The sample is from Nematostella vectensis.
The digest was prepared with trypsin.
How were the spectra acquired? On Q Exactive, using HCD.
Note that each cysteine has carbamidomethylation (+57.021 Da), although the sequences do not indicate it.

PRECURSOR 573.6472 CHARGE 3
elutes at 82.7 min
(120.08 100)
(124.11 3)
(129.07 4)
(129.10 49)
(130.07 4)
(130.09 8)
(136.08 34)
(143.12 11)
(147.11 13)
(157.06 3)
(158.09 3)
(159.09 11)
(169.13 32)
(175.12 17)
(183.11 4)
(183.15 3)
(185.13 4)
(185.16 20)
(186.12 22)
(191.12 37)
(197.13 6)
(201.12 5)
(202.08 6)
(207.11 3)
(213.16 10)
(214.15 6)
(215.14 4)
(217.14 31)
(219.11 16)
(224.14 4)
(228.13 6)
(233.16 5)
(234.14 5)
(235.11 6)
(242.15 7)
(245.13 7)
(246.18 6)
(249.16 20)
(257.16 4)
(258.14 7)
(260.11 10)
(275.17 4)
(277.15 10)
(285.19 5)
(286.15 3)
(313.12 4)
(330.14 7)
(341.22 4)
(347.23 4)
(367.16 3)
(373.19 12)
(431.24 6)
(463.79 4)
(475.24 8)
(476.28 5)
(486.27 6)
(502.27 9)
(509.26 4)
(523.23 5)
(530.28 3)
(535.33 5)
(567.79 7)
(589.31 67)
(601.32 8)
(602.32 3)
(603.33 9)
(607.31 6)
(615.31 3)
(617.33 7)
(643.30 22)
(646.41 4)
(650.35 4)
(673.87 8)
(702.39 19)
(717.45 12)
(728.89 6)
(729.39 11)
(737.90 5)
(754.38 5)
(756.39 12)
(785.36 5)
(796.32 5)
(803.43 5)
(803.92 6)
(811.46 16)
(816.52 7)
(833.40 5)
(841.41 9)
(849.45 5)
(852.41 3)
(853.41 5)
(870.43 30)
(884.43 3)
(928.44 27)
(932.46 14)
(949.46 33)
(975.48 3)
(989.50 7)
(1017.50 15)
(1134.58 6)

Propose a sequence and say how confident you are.
IMQLVGKPSDDFLQK [0.90]

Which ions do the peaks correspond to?
120.08 → immonium F
129.10 → y1-H2O
130.09 → y1-NH3
147.11 → y1
217.14 → a2
245.13 → b2
257.16 → y2-H2O
258.14 → y2-NH3
275.17 → y2
285.19 → int. VGK
341.22 → int. QLV
373.19 → b3
475.24 → y8^2
486.27 → b4
530.28 → y9-H2O^2
535.33 → y4
567.79 → y10^2
617.33 → y11^2
650.35 → y5
673.87 → y12^2
728.89 → y13-H2O^2
729.39 → y13-NH3^2
737.90 → y13^2
803.43 → y14^2
852.41 → y7
949.46 → y8
1134.58 → y10
Probable second peptide in the scan: RLDEELNFISAQQR (3+), giving y1 175.12, y3 431.24, y4 502.27, y5 589.31, b5 643.30, y6 702.39, b6 756.39, y7 849.45, b7 870.43, b8 1017.50